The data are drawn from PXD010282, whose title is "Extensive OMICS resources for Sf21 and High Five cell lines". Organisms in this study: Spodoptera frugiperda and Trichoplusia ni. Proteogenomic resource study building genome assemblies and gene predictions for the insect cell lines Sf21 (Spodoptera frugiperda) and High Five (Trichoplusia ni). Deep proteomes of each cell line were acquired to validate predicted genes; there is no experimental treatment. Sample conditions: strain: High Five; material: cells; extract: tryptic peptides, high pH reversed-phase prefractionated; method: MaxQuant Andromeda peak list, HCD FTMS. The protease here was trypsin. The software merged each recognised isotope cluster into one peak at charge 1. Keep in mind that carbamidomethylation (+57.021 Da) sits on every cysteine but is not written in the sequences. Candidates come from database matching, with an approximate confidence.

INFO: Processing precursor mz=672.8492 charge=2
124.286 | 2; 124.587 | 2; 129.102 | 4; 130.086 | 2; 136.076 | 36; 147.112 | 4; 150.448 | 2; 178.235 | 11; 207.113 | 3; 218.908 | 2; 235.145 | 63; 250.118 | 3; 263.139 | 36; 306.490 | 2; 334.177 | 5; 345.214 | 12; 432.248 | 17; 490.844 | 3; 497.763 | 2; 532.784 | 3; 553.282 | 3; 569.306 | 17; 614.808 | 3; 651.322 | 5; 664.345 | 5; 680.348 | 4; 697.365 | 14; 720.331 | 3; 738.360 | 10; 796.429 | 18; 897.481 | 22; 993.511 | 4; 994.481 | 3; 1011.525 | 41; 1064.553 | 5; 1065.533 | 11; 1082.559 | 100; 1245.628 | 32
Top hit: VYANTVQHSPTK, probability 99%
Modified residues: none; Formula: C59H93N17O19; Precursor error: +0.4 ppm; Backbone bonds with an ion: 10 of 11; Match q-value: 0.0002; Measured neutral mass: 1343.684 Da
Ions assigned: 1082.56 y10, 235.15 a2, 1011.53 y9, 136.08 immonium Y, 263.14 b2, 1245.63 y11, 897.48 y8, 796.43 y7, 432.25 y4, 569.31 y5, 697.37 y6, 345.21 y3, 1065.53 y10-NH3, 1064.55 y10-H2O, 664.35 parent-NH3++, 334.18 b3, 147.11 y1, 129.10 y1-H2O, 993.51 y9-H2O, 532.78 y10-H2O++, 614.81 y11-NH3++, 130.09 y1-NH3